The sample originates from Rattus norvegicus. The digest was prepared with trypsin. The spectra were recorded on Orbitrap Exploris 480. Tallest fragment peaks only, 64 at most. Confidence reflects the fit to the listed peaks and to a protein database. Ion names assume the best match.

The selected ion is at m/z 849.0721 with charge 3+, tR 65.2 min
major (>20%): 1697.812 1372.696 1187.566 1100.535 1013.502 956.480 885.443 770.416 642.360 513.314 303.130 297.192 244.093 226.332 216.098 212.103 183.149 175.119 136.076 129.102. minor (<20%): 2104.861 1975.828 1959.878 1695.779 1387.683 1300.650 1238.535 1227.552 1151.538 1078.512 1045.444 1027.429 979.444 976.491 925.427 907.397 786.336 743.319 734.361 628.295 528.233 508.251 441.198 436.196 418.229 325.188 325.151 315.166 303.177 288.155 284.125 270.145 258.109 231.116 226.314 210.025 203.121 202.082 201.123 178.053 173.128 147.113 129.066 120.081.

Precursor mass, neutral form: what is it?
Applying (m/z − 1.00728) × 3 yields 2544.194 Da.

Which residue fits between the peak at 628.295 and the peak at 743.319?
Delta = 115.024; match: aspartate (D) (residue mass 115.027).

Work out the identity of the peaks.
y4 at 513.31, y11 at 1187.57, y9 at 1013.50, b2 at 216.10, y10 at 1100.54, y7 at 885.44, y1 at 175.12, y6 at 770.42, y5 at 642.36, b3 at 303.13, y8 at 956.48, DQ internal at 244.09, SL internal at 201.12, SL-CO internal at 173.13, b12-H2O at 1227.55, b7 at 743.32, PDLD internal at 441.20, SLS-H2O internal at 270.15, b10-H2O at 1027.43, y2 at 303.18, y13 at 1387.68, y12 at 1300.65, SLS internal at 288.16, GA internal at 129.07, PDLDS internal at 528.23, b10 at 1045.44, NS internal at 202.08, QE internal at 258.11, b6 at 628.30

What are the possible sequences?
- TNSPDLDSQSLSLSSGADQEPLQR, 99%